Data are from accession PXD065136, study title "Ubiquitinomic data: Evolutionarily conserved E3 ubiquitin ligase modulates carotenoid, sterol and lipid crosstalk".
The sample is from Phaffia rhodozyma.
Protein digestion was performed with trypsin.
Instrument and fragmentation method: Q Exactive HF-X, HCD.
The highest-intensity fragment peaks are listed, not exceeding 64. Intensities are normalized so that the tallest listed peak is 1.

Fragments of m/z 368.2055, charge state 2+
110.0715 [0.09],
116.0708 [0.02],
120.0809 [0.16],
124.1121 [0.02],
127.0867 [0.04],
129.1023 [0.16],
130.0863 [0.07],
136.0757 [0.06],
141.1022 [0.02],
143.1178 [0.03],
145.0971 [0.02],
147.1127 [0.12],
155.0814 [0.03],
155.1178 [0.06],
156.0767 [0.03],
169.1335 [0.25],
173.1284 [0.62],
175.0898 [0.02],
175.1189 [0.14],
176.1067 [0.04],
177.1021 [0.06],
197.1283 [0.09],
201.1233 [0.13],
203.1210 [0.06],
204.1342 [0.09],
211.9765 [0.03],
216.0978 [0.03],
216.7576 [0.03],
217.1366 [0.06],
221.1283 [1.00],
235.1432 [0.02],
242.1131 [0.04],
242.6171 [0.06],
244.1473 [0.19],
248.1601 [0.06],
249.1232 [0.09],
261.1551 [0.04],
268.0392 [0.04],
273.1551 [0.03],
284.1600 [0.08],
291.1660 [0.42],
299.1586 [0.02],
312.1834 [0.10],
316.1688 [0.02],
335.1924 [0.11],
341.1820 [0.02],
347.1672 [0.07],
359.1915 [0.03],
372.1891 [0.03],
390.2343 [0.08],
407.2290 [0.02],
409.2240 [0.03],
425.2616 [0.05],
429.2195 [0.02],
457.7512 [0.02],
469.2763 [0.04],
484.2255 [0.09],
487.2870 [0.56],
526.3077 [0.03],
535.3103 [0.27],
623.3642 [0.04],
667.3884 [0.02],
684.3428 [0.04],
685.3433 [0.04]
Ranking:
1. TFPVSGK - 98%
Molecular formula: C34H54N8O10
Share of listed intensity explained: 54%
Cleavages seen: 5 of 6
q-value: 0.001
Protein's organism: Phaffia rhodozyma
Observed mass: 734.396 Da
Order taken from the database: T1-F2
Annotation:
m/z 221.1283: a2+
m/z 487.2870: y5+
m/z 291.1660: y3+
m/z 169.1335: int(PV-CO)
m/z 244.1473: y5++
m/z 129.1023: y1-H2O+
m/z 120.0809: immonium F
m/z 147.1127: y1+
m/z 204.1342: y2+
m/z 197.1283: int(PV)
m/z 249.1232: b2+
m/z 390.2343: y4+
m/z 284.1600: int(PVS)
m/z 130.0863: y1-NH3+
m/z 469.2763: y5-H2O+
m/z 273.1551: y3-H2O+
m/z 341.1820: int(PVSG)
m/z 235.1432: y5-H2O++
Probable second peptide in the scan: LMATSIHGDR/3 at m/z 367.52, with y1+ 175.1189, b3+ 316.1688, y3+ 347.1672, y4+ 484.2255, y6+ 684.3428